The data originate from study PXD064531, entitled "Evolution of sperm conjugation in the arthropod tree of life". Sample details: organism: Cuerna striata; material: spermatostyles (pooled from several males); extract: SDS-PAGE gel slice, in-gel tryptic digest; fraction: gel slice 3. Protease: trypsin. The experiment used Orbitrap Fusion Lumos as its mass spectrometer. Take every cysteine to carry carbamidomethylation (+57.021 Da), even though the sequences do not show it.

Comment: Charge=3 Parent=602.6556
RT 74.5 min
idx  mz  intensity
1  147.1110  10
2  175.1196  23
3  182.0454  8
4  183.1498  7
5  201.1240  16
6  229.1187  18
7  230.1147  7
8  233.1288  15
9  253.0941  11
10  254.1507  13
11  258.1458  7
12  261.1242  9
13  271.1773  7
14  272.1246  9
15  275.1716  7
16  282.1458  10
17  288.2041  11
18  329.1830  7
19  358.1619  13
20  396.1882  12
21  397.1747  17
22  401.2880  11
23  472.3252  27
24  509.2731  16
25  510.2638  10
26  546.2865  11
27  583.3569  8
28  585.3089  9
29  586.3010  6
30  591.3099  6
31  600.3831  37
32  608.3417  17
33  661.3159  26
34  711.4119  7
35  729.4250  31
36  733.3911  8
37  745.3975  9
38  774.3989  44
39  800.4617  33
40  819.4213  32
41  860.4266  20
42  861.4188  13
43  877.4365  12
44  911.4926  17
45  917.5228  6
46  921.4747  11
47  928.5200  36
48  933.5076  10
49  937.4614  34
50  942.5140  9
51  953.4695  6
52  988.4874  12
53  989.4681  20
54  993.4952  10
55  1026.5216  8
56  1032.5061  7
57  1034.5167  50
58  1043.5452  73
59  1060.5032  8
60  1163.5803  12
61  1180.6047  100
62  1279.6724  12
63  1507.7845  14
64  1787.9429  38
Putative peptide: QGIDLVHDQAEQAILR [almost certain, 99%]
Elemental formula: C77H128N24O26
Explained intensity: 58%
Bonds covered: 12 of 15
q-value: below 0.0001
Observed mass: 1804.945 Da
Order not shown by the fragments: Q1-I3, D4-L5
Identified fragments:
y10+: 1180.60
y9+: 1043.55
y5+: 600.38
y8+: 928.52
y7+: 800.46
y6+: 729.43
y4+: 472.33
y1+: 175.12
b8-H2O+: 860.43
b9-NH3+: 989.47
internal ID: 229.12
b4-NH3+: 397.17
b6-H2O+: 608.34
y8-NH3+: 911.49
b5-H2O+: 509.27
internal ID-CO: 201.12
y13+: 1507.78
y11+: 1279.67
y10-NH3+: 1163.58
b4-H2O+: 396.19
b9-H2O+: 988.49
internal HD: 253.09
y3+: 401.29
y2+: 288.20
b3-NH3+: 282.15
b7-H2O+: 745.40
y9-NH3+: 1026.52
y5-NH3+: 583.36
b10-NH3+: 1060.50
a3+: 271.18
y6-H2O+: 711.41